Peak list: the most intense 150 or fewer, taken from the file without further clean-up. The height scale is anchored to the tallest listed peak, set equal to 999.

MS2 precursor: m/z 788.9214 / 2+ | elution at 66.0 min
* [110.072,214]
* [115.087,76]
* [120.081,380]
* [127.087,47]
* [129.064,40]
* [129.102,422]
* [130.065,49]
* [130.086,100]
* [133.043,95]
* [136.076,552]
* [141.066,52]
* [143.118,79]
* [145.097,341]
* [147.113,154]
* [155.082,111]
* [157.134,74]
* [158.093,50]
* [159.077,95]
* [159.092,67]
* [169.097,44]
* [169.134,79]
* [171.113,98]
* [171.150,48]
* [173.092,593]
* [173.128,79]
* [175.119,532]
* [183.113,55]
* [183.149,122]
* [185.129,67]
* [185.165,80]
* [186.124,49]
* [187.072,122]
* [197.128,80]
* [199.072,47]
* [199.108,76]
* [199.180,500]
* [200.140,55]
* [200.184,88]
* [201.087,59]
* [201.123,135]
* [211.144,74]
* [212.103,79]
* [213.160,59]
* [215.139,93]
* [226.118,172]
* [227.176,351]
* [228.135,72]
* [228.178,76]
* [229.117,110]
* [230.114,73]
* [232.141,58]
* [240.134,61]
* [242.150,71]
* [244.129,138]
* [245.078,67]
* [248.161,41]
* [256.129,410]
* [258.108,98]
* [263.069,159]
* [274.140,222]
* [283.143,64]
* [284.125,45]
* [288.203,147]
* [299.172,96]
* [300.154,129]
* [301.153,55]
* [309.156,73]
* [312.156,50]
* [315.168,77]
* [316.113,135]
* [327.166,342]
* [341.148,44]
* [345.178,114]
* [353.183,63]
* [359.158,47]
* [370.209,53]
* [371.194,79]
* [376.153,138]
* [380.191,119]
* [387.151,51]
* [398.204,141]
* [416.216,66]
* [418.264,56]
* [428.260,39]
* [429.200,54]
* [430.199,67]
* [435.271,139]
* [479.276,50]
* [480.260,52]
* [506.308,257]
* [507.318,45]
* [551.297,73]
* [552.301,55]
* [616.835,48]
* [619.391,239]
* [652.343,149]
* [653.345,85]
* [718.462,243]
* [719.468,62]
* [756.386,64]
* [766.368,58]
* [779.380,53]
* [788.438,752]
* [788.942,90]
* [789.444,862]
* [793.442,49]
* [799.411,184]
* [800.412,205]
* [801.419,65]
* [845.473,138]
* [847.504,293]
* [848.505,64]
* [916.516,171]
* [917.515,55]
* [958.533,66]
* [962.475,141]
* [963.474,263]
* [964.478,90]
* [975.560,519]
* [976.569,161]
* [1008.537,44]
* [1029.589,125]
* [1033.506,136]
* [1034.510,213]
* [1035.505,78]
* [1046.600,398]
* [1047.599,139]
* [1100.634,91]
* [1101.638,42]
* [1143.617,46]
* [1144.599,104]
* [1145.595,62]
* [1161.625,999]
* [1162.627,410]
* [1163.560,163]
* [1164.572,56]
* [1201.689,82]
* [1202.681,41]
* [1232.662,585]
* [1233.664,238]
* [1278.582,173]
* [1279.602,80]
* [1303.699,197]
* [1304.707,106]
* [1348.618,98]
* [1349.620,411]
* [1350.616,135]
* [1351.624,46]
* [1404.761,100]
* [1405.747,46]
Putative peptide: TATAADAQEVIAFIR [0.99]
Mods: none; Calculated monoisotopic mass: 1575.8257 Da; Precursor error: +1.6 ppm; Share of listed intensity explained: 46%; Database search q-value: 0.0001; Precursor neutral mass: 1575.828 Da
Ions assigned: y1 = 175.119; y2 = 288.203; y3 = 435.271; y4 = 506.308; y5 = 619.391; y6 = 718.462; y7 = 847.504; y8 = 975.560; y9 = 1046.600; y10 = 1161.625; y11 = 1232.662; y11++ = 616.835; y12 = 1303.699; b2 = 173.092; b3 = 274.140; b4 = 345.178; b5 = 416.216; y1-NH3 = 158.093; y8-NH3 = 958.533; y8-H2O++ = 479.276; y10-H2O = 1143.617; y10-NH3 = 1144.599; b2-H2O = 155.082; b3-H2O = 256.129; b4-H2O = 327.166; b5-H2O = 398.204; a2 = 145.097; internal IA-CO = 157.134; internal AD-CO = 159.077; internal IA = 185.129; internal VI-CO = 185.165; internal AD = 187.072; internal EV-CO = 201.123; internal VI = 213.160; internal ATA-H2O = 226.118; internal EV = 229.117; internal QE-CO = 230.114; internal ATA = 244.129; internal QE = 258.108; internal ATAA = 315.168; internal TAAD = 359.158; imm. F = 120.081; y6 isotope = 719.468; y7 isotope = 848.505; y8 isotope = 976.569; y9 isotope = 1047.599; y10-NH3 isotope = 1145.595; y10 isotope = 1162.627; y11 isotope = 1233.664; y12 isotope = 1304.707
Probable co-eluting peptide: ILADEAYFTATFGR, 2+, precursor 787.89. Ions: b2 = 227.176; y2 = 232.141; y4 = 480.260; y5 = 551.297; y6 = 652.343; y7 = 799.411; y8 = 962.475; y9 = 1033.506; y12 = 1348.618

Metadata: Derived from Moorella thermoacetica ATCC 39073. Recorded for this sample: strain: ATCC 39073; material: spores; treatment: sporulation at 55 °C; medium: meat liver agar; extract: total spore protein extract. Proteins were cut into peptides with trypsin. Setup: Exactive Plus, HCD.